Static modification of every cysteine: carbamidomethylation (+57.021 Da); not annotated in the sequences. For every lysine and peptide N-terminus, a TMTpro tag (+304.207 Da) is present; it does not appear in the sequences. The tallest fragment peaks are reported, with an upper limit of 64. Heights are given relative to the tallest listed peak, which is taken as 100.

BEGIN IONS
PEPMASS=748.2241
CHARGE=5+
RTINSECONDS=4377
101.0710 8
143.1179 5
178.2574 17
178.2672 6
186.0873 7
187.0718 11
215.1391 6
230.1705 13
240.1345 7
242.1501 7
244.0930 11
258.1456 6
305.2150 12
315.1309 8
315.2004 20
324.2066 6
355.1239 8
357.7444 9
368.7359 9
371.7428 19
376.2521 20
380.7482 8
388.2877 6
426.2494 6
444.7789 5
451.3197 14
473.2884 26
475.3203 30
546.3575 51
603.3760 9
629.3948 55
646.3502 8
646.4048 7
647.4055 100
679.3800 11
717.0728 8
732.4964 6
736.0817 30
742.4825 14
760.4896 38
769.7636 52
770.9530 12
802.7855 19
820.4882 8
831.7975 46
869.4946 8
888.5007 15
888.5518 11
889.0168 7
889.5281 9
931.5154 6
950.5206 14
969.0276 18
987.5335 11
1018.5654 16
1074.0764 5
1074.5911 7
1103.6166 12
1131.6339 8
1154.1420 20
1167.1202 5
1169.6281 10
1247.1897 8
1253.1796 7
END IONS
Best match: AVATLQGEGLSVTGIVCHVGKAEDREK (near certain)
PTMs: only the fixed ones
Formula: C143[13C]21H277N39[15N]6O50S
Monoisotopic mass: 3736.0763 Da
Bonds covered: 22 of 26
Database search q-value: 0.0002
From protein: Dehydrogenase/reductase SDR family member 4 (Dhrs4, Q99LB2)
Residues: 73-99
Species: Mus musculus
Measured neutral mass: 3736.084 Da
Peak assignments: imm(Q) 101.0710; internal QG 186.0873; internal GE 187.0718; internal TL 215.1391; internal GLS-H2O 240.1345; internal LQ 242.1501; internal GEG 244.0930; internal GLS 258.1456; intact tag 305.2150; internal QGE 315.1309; y3²⁺ 368.7359; b1 376.2521; y4²⁺ 426.2494; y1 451.3197; b2 475.3203; b3 546.3575; b4-H2O 629.3948; y11³⁺ 646.3502; b4 647.4055; y12³⁺ 679.3800; y13³⁺ 717.0728; a5 732.4964; y14³⁺ 736.0817; b5-H2O 742.4825; b5 760.4896; y15³⁺ 769.7636; y8²⁺ 770.9530; y16³⁺ 802.7855; y9²⁺ 820.4882; y17³⁺ 831.7975; y18³⁺ 869.4946; y19³⁺ 888.5007; b6 888.5518; y10²⁺ 889.0168; y20³⁺ 931.5154; y21³⁺ 950.5206; y11²⁺ 969.0276; y12²⁺ 1018.5654; y14²⁺ 1103.6166; b9 1131.6339; y15²⁺ 1154.1420; y17²⁺ 1247.1897

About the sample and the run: Material from Mus musculus was analysed. Recorded for this sample: material: heart. Digestion: trypsin. Precursors were fragmented using HCD; instrument: Orbitrap Fusion Lumos.